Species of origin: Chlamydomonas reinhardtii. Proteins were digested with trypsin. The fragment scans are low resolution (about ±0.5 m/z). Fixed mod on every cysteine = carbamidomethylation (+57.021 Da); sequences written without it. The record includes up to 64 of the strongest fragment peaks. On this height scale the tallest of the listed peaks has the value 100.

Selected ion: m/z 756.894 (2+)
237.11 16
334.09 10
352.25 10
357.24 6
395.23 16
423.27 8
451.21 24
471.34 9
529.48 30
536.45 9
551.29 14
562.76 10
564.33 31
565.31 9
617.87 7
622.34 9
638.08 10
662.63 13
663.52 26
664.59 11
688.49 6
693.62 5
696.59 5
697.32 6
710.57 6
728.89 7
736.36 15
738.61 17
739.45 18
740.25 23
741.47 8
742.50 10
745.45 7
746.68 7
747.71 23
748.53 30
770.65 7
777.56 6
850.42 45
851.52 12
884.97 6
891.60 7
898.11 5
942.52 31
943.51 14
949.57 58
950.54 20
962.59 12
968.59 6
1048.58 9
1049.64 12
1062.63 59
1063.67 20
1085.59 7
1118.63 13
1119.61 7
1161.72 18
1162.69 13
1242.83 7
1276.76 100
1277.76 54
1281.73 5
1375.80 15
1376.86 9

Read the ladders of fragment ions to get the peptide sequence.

The precursor m/z of 756.894 at charge 2+ translates to a neutral mass of 1511.773 Da.

We read the y series from the C-terminus, starting from water plus a proton (19.018):
y? 395.23: +376.21 = an open gap
y? 551.29: +156.06 = tentatively R, or G + V, order unknown
y? 622.34: +71.05 = A
y? 736.36: +114.02 = N
y? 850.42: +114.06 = N
y? 949.57: +99.15 = V
y? 1062.63: +113.06 = L/I
y? 1161.72: +99.09 = V
y? 1276.76: +115.04 = D
y? 1375.80: +99.04 = V
Step from the final y ion to the whole peptide (MH+): 136.98 = H

Reading the b ions from the N-terminus, with a proton (1.007) as the start:
b2 237.11: +236.10 = tentatively H + V, order unknown
b3 352.25: +115.14 = D
b4 451.21: +98.96 = V
b5 564.33: +113.12 = L/I
b6 663.52: +99.19 = V
b7 777.56: +114.04 = N
b8 891.60: +114.04 = N
b9 962.59: +70.99 = A
b? 1118.63: +156.04 = tentatively R, or G + V, order unknown
b? 1281.73: +163.10 = Y
Step from the last b ion to MH+ less water: 213.04 = tentatively G + R, or N + V, order unknown

Result: HVDVLVNNA(156.04 Da)Y(213.04 Da), incomplete where a mass is shown. I and L are not distinguished.

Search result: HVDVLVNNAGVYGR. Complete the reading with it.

Gap 156.04 -> GV (156.090)
Gap 213.04 -> GR (213.123)
Total: 1511.784 Da calculated, 1511.773 Da from the precursor.

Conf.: 0.99
Fragment annotation:
  1276.76 y_12+
  1062.63 y_10+
  949.57 y_9+
  1277.76 y_12+ iso1
  850.42 y_8+
  564.33 b_5+
  663.52 b_6+
  451.21 b_4+
  1063.67 y_10+ iso1
  950.54 y_9+ iso1
  1161.72 y_11+
  237.11 b_2+
  395.23 y_3+
  1375.80 y_13+
  736.36 y_7+
  551.29 y_5+
  1162.69 y_11+ iso1
  1118.63 b_11+
  962.59 b_9+
  851.52 y_8+ iso1
  664.59 b_6+ iso1
  334.09 b_3-H2O+
  352.25 b_3+
  1376.86 y_13+ iso1
  622.34 y_6+
  565.31 b_5+ iso1
  423.27 a_4+
  1119.61 b_11+ iso1
  891.60 b_8+
  688.49 y_13++
  777.56 b_7+
  1281.73 b_12+